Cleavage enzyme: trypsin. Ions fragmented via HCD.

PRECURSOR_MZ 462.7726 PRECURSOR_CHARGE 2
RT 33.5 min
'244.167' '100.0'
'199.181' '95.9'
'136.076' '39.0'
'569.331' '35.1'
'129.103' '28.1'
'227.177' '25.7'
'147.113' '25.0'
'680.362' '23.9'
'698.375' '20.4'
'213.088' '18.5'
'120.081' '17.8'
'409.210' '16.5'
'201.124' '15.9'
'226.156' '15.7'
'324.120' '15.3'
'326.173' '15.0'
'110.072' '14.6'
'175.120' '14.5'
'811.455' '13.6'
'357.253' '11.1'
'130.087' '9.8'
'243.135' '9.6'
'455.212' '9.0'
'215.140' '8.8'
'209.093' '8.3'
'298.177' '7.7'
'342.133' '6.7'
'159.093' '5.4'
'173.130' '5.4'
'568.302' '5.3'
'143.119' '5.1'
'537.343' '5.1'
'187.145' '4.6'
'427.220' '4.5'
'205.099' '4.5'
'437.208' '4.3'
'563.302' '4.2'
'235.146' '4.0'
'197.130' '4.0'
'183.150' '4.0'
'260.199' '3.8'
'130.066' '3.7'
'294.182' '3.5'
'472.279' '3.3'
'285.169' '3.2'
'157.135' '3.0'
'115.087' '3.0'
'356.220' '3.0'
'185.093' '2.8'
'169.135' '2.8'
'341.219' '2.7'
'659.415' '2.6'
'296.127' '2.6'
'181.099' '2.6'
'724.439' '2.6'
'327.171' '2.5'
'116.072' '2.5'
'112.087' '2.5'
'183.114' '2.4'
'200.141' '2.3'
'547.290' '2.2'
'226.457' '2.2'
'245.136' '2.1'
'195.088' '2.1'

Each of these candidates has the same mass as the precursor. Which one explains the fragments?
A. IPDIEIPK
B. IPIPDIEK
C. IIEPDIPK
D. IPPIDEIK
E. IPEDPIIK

Selected: C, IIEPDIPK.

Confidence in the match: 0.99
Fragment annotation: y_1-H2O+ 129.10, y_1-NH3+ 130.09, y_1+ 147.11, int. PD-CO 185.09, a_2+ 199.18, int. PD 213.09, int. IE-CO 215.14, y_2-H2O+ 226.16, b_2+ 227.18, int. IE 243.14, y_2+ 244.17, y_5++ 285.17, int. EPD-H2O 324.12, int. PDI 326.17, int. EPD 342.13, b_3+ 356.22, y_3+ 357.25, int. IEPD 455.21, y_4+ 472.28, b_5+ 568.30, y_5+ 569.33, y_6-H2O+ 680.36, y_6+ 698.38, y_7+ 811.46